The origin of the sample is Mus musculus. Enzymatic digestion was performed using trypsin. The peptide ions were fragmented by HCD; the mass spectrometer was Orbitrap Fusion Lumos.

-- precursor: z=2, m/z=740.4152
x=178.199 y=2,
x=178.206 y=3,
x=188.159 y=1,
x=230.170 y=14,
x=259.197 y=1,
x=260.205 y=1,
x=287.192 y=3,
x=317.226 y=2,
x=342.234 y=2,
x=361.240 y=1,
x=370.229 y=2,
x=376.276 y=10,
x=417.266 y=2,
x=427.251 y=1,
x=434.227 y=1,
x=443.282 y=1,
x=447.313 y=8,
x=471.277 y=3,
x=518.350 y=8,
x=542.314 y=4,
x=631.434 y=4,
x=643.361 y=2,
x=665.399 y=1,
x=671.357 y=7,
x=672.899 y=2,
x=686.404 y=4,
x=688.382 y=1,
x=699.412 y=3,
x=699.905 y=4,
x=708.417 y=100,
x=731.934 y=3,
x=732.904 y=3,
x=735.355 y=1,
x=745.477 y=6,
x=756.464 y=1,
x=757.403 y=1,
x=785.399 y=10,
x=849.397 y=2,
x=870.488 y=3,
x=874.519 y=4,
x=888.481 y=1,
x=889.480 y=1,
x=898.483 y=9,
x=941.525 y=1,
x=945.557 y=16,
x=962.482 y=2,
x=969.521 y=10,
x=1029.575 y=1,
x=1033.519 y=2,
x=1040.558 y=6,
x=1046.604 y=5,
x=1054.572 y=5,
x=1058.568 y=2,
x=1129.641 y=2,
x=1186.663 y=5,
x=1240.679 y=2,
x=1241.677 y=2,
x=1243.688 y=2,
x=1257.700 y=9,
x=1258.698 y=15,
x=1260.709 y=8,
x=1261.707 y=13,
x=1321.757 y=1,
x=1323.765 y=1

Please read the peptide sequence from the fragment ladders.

The precursor has m/z 740.4152 and charge 2+, which gives a neutral mass of 1478.816 Da.

Take water plus a proton (19.018) as the start and read the y series from the C-terminus:
y1 376.276: +357.258 = K(+229.16)
y2 447.313: +71.037 = A
y3 518.350: +71.037 = A
y4 631.434: +113.084 = L/I
y5 745.477: +114.043 = N
y6 874.519: +129.042 = E
y7 945.557: +71.038 = A
y8 1046.604: +101.047 = T
How far from the last y ion to MH+? 433.22 = a gap that may be G + M(+15.99), after taking off the terminal +229.16 (this step gives no order)

b series, read from the N-terminus, beginning at a proton (1.007):
b1 287.192: +286.185 = G with the terminal +229.16
b2 434.227: +147.035 = M(+15.99)
b? 735.355: +301.128 = a gap, not read here
b? 849.397: +114.042 = N
b? 962.482: +113.085 = L/I
b? 1033.519: +71.037 = A
Subtracting water and the last b ion from MH+: 428.29 = a gap that may be A + K(+229.16) (this step gives no order)

For the matched peptide, [TMT6plex]-GM[Oxidation]TAENLAAK[TMT6plex], the calculated mass is 1478.817 Da. Caveat: nothing in these steps tells L from I.

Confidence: very high
Peaks accounted for:
230.170,whole tag
259.197,a1
287.192,b1
370.229,b2-CH4SO
376.276,y1
434.227,b2
447.313,y2
471.277,b3-CH4SO
518.350,y3
542.314,b4-CH4SO
631.434,y4
671.357,b5-CH4SO
708.417,precursor-CH4SO++
735.355,b5
745.477,y5
785.399,b6-CH4SO
849.397,b6
874.519,y6
898.483,b7-CH4SO
945.557,y7
962.482,b7
969.521,b8-CH4SO
1029.575,y8-NH3
1033.519,b8
1040.558,b9-CH4SO
1046.604,y8
1129.641,y9-CH4SO